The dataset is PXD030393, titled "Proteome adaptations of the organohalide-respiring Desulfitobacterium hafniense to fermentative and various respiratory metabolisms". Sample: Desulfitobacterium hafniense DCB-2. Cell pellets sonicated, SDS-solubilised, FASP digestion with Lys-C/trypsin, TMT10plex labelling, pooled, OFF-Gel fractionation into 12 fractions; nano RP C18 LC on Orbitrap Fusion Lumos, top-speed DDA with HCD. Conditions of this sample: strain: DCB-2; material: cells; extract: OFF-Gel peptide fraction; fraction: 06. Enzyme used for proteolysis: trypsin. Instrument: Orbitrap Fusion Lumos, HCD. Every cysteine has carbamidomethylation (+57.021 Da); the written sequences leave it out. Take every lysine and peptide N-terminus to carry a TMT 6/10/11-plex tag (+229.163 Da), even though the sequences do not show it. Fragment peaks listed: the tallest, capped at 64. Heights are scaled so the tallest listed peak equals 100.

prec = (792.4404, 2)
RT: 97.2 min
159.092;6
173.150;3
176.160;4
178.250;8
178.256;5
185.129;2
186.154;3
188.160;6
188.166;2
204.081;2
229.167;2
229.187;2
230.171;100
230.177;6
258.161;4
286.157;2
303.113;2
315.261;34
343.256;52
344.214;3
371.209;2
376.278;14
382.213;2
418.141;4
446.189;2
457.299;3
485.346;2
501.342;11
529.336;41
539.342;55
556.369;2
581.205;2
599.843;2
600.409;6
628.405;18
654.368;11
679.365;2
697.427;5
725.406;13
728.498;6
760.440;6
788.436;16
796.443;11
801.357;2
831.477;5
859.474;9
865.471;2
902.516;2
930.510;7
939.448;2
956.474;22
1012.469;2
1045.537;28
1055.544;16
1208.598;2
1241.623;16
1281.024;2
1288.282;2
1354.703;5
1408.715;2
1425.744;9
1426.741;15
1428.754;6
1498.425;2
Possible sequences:
1. LWVCAADYK [99%]
Modified residues: only the fixed ones
Molecular formula: C68[13C]8H116N14[15N]2O18S
Calculated mass: 1582.8583 Da
Precursor mass error: +5.0 ppm
Explained intensity: 81%
Order taken from the database: none
Peak labels: 376.278 is y1 +K, 539.342 is y2 +Y, 654.368 is y3 +D, 725.406 is y4 +A, 796.443 is y5 +A, 956.474 is y6 +C, 1055.544 is y7 +V, 1241.623 is y8 +W, 343.256 is b1 +L, 529.336 is b2 +W, 628.405 is b3 +V, 788.436 is b4 +C, 859.474 is b5 +A, 930.510 is b6 +A, 1045.537 is b7 +D, 1208.598 is b8 +Y, 939.448 is y6-NH3, 315.261 is a1, 501.342 is a2, 600.409 is a3, 760.440 is a4, 831.477 is a5, 902.516 is a6, 258.161 is int. WV-CO, 286.157 is int. WV, 303.113 is int. CAA, 418.141 is int. CAAD, 446.189 is int. WVC, 159.092 is imm W, 230.171 is intact tag